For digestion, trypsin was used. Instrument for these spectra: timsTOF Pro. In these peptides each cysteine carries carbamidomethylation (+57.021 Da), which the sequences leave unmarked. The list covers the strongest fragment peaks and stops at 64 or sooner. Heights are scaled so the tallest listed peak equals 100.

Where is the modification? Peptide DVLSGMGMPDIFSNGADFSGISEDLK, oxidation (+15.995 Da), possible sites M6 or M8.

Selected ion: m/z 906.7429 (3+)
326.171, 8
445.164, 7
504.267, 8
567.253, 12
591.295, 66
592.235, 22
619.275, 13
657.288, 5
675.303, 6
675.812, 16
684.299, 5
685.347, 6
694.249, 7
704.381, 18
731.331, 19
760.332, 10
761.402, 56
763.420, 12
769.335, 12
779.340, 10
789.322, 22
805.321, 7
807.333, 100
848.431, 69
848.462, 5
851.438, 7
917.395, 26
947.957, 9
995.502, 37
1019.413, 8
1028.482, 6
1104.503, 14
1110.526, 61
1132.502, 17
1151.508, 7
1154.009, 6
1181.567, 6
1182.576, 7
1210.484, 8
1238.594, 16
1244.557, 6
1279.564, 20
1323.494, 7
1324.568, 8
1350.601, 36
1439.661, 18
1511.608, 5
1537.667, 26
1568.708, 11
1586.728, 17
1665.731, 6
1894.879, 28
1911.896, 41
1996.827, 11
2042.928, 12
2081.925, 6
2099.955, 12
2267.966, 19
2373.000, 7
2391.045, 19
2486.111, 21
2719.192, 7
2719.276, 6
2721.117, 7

The modified site is M6, giving DVLSGM[+15.9949]GMPDIFSNGADFSGISEDLK. Ion evidence (b6+ at 619.275, y19+ at 2042.928 and y20+ at 2099.955) fits M6, not M8.

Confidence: secure, 98%
Peak annotations: 326.171 internal PDI | 504.267 y4+ | 591.295 y5+ | 619.275 b6+ | 704.381 y6+ | 761.402 y7+ | 779.340 a8+ | 789.322 b8-H2O+ | 807.333 b8+ | 848.431 y8+ | 995.502 y9+ | 1019.413 b10+ | 1104.503 a11+ | 1110.526 y10+ | 1132.502 b11+ | 1181.567 y11+ | 1182.576 y11+ isotope | 1238.594 y12+ | 1279.564 b12+ | 1439.661 y14+ | 1537.667 b15+ | 1568.708 y15-H2O+ | 1586.728 y15+ | 1894.879 y18-NH3+ | 1911.896 y18+ | 1996.827 b20-H2O+ | 2042.928 y19+ | 2081.925 y20-H2O+ | 2099.955 y20+ | 2391.045 y23+ | 2486.111 y24-H2O+